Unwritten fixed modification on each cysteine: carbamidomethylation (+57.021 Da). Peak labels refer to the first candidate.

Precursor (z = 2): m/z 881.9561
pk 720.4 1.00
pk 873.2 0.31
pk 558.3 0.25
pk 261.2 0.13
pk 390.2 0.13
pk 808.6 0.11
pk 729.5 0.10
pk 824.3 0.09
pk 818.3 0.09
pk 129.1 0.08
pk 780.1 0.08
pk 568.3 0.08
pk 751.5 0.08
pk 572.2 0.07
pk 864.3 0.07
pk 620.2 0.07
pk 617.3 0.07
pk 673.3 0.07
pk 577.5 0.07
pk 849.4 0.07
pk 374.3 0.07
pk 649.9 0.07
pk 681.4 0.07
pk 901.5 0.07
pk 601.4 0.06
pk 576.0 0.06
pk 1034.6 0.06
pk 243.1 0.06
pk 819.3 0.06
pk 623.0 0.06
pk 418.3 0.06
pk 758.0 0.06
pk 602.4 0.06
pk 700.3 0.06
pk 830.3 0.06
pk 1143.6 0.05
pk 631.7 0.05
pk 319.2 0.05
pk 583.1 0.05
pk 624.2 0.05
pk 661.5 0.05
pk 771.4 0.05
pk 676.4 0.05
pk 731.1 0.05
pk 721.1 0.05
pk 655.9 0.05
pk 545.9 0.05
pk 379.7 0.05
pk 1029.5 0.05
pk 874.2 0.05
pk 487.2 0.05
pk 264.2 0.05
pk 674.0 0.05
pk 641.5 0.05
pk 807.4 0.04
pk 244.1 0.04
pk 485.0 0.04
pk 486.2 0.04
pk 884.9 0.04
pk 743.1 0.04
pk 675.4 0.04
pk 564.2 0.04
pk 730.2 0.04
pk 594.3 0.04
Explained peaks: y3 = 261.2, y4 = 374.3, y6 = 601.4, y7 = 729.5, y9 = 901.5, y12 = 1143.6, y16^2+ = 751.5, y17^2+ = 780.1, y18^2+ = 808.6, b4 = 319.2, b5 = 418.3, b12 = 1034.6, y1-18 = 129.1, y3-18 = 243.1, a5 = 390.2, p-18^2+ = 873.2
Sequence: FGGGVSDGGKGDKNLLGGK
P(correct): 99%
Other contenders: none close
PTMs: none
Chemical formula: C75H123N23O26
Mass error: -1.9 ppm
Matched intensity: 28%
Residues the ladder does not order: S6-D7, G8-K10, G11-D12, N14-L15, G17-K19

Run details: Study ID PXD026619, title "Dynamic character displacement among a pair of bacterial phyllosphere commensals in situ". The study's record names Rhizobium sp. Leaf68 and Sphingomonas sp. Leaf257. The protein sample was treated with trypsin for digestion. MS instrument: Orbitrap Fusion | fragmentation: HCD. Fragments were measured at unit resolution, so match them within 0.5 m/z.